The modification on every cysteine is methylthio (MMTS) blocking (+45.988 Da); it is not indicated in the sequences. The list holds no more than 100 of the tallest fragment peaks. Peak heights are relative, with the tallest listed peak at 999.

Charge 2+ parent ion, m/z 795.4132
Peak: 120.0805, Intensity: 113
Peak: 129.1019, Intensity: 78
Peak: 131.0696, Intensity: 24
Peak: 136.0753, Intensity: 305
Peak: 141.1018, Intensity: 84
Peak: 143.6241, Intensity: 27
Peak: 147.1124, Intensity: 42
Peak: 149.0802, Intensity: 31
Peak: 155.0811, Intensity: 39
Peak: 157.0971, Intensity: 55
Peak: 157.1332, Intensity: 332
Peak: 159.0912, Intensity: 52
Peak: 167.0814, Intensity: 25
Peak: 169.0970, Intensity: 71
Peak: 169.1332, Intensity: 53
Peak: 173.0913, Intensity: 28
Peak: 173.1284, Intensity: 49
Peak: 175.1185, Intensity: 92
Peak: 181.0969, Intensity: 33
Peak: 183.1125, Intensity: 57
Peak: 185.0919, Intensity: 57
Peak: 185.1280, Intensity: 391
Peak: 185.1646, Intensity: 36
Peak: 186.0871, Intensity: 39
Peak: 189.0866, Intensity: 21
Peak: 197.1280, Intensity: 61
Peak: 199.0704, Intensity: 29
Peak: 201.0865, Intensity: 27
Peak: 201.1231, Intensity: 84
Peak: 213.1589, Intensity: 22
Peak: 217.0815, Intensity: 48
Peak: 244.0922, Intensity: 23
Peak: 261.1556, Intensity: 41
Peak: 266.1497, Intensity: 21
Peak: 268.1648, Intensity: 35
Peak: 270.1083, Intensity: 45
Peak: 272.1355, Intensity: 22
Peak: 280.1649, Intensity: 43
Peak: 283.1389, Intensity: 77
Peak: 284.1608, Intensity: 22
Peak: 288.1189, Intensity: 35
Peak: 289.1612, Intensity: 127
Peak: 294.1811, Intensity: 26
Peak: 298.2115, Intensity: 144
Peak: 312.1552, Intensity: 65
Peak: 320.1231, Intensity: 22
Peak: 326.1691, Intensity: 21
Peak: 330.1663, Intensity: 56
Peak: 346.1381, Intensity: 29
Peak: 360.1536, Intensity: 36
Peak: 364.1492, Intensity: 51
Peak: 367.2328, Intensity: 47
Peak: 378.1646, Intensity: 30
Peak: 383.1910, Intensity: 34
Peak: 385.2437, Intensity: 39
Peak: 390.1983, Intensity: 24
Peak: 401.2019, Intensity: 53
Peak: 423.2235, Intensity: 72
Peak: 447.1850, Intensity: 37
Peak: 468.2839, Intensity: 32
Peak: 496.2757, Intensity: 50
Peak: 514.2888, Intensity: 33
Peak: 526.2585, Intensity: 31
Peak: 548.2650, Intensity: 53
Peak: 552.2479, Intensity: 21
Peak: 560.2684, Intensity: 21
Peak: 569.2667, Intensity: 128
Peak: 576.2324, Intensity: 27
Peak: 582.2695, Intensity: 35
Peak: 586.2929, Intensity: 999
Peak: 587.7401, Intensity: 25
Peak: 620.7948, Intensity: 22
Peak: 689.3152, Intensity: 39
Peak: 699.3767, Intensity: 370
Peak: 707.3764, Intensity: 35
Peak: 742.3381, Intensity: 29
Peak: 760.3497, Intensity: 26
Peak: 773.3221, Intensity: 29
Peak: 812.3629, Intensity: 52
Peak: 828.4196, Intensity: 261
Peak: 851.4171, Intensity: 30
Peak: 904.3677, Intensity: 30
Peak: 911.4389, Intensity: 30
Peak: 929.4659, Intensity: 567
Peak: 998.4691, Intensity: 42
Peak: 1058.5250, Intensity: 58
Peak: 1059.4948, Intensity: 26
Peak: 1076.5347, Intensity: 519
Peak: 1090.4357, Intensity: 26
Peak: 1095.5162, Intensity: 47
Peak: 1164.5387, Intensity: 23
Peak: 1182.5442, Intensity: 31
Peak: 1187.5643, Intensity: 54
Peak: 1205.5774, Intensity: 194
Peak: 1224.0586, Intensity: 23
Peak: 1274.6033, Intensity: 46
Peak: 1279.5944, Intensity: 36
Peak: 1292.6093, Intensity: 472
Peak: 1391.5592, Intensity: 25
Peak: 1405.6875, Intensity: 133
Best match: AILSEFTEIPAENR [99%]
PTMs: none | Precursor mass error: +1.4 ppm | Intensity explained: 71% | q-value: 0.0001 | Measured neutral mass: 1588.812 Da
Fragment annotation:
| m/z | ion |
|---|---|
| 175.12 | y1 |
| 289.16 | y2 |
| 586.29 | y5 |
| 699.38 | y6 |
| 828.42 | y7 |
| 929.47 | y8 |
| 1076.53 | y9 |
| 1205.58 | y10 |
| 1292.61 | y11 |
| 1405.69 | y12 |
| 185.13 | b2 |
| 298.21 | b3 |
| 385.24 | b4 |
| 514.29 | b5 |
| 272.14 | y2-NH3 |
| 569.27 | y5-NH3 |
| 1058.53 | y9-H2O |
| 1187.56 | y10-H2O |
| 1274.60 | y11-H2O |
| 367.23 | b4-H2O |
| 496.28 | b5-H2O |
| 157.13 | a2 |
| 141.10 | int(PA-CO) |
| 169.10 | int(PA) |
| 173.09 | int(AE-CO) |
| 173.13 | int(LS-CO) |
| 183.11 | int(LS-H2O) |
| 189.09 | int(SE-CO) |
| 199.07 | int(SE-H2O) |
| 201.09 | int(AE) |
| 201.12 | int(LS) |
| 217.08 | int(SE) |
| 244.09 | int(EN) |
| 312.16 | int(LSE-H2O) |
| 330.17 | int(LSE) |
| 346.14 | int(SEF-H2O) |
| 360.15 | int(EFT-H2O) |
| 364.15 | int(SEF) |
| 378.16 | int(EFT) |
| 120.08 | Imm-F |

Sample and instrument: organism=Marchantia polymorpha. The protein sample was treated with trypsin for digestion. The mass spectrometer used was Orbitrap Exploris 480, with HCD as the fragmentation method.